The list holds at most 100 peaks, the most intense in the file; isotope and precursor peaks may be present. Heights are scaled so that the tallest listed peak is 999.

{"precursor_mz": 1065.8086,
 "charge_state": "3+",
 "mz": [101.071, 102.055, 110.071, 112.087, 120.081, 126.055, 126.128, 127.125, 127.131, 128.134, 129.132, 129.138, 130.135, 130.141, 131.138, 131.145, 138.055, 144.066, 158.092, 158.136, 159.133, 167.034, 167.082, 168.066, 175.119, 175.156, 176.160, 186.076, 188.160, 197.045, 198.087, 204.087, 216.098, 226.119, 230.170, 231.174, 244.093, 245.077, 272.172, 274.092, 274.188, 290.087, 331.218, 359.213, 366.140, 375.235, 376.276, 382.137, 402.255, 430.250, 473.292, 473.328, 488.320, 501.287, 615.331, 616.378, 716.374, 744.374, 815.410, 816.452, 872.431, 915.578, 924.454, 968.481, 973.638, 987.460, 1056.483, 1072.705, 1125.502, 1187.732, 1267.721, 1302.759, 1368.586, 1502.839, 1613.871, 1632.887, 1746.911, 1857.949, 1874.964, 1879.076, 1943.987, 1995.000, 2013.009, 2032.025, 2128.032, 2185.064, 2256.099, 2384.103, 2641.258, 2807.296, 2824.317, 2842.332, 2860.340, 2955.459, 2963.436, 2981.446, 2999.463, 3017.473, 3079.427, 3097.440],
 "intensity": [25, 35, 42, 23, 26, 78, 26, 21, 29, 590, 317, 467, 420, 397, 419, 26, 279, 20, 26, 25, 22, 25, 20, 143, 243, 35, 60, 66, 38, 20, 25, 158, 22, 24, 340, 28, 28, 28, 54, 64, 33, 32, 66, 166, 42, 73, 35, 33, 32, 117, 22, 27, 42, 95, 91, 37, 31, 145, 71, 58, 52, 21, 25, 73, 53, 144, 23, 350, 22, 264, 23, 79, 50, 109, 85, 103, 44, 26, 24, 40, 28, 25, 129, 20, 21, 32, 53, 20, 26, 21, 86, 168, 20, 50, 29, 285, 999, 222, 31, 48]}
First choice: [TMT6plex]-EAANEAGDS[Phospho]S[Phospho]QDEAEDDVK[TMT6plex]QITVR
Conf.: very strong, 99%
Modified residues: a TMT 6/10/11-plex tag on the N-terminus, phosphorylation on S9, phosphorylation on S10 and a TMT 6/10/11-plex tag on K19
Elemental formula: C118[13C]8H207N33[15N]2O57P2
Monoisotopic mass: 3194.4059 Da
Precursor error: -0.6 ppm
Cleavages seen: 21 of 23
Organism: Homo sapiens
Observed mass: 3194.404 Da
Annotated peaks: y1 (175.119), y2 (274.188), y3 (375.235), y4 (488.320), y5 (616.378), y6 (973.638), y7 (1072.705), y8 (1187.732), y9 (1302.759), y11 (1502.839), y12^2+ (816.452), y13 (1746.911), y14 (1874.964), b1 (359.213), b2 (430.250), b3 (501.287), b4 (615.331), b5 (744.374), b6 (815.410), b7 (872.431), b8 (987.460), y1-NH3 (158.092), y12-H2O (1613.871), y14-NH3 (1857.949), y15-H3PO4 (1943.987), b9-H3PO4 (1056.483), a1 (331.218), a2 (402.255), a3 (473.292), a5 (716.374), internal AGD (244.093), imm(Q) (101.071), imm(E) (102.055), imm(R-NH3) (112.087), tag ion (230.170), reporter (126.128), reporter (127.125), reporter (127.131), reporter (128.134), reporter (129.132), reporter (129.138), reporter (130.135), reporter (130.141), reporter (131.138), reporter (131.145), tag ion iso1 (231.174)

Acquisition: Sample from Homo sapiens. Proteolysis: trypsin. MS used: Q Exactive HF-X. Charge deconvolution was applied to those fragments whose charge was readable.